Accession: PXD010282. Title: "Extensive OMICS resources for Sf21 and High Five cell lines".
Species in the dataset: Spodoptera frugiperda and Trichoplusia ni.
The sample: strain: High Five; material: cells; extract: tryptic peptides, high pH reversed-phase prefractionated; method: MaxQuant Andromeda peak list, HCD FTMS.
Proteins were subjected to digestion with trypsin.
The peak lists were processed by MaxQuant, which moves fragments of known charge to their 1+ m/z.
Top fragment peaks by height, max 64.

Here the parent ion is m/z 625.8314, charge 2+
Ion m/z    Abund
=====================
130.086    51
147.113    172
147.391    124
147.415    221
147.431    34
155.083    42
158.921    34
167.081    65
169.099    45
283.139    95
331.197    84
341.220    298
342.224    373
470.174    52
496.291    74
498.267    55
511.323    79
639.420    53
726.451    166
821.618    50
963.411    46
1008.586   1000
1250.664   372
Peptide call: (-17.03)-QMPGQSKPAPVK (prob. 0.90)
Mods: cyclisation to pyroglutamate on the N-terminus
Mass error: -0.5 ppm
Share of listed intensity explained: 59%
Backbone bonds with an ion: 5 of 11
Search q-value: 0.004
From protein: Bifunctional glutamate/proline--tRNA ligase (LOC113498448, A0A7E5W0U1)
Protein positions: 710-721
Taxon: Trichoplusia ni
Residues the ladder does not order: Q1-M2, P3-Q5, P8-V11
Labelled peaks: y10 1008.586, precursor 1250.664, y1 147.113, y7 726.451, internal PGQ 283.139, y5 511.323, internal PGQSK 498.267, y6 639.420, y1-NH3 130.086, internal PA 169.099, internal PG 155.083